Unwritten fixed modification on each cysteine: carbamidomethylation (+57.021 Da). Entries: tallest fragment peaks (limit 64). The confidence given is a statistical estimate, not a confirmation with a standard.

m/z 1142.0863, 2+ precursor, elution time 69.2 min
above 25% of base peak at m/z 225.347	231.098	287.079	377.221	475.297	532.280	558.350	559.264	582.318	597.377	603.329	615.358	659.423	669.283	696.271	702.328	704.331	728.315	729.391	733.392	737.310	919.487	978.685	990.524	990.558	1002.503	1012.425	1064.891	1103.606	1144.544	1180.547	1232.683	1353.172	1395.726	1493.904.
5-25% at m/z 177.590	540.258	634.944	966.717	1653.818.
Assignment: NEAFIELAYELAEMAIVAASK - probable
Chemical formula: C103H163N23O33S
Cleavages seen: 3 of 20
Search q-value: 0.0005
Protein match: Elongation factor Ts (tsf, A0A3M7L7Q4)
Observed mass: 2282.158 Da
Fragment annotation: 919.487 (y9+), 990.524 (y10+), 1103.606 (y11+), 1180.547 (b10+)

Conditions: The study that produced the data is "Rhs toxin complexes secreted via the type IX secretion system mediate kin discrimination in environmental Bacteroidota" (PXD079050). The sample under study is from Chryseobacterium nematophagum. The sample: material: culture supernatant (secreted proteins); time: overnight culture; extract: TCA precipitation. Digestion of the proteins employed trypsin. Spectra from timsTOF HT.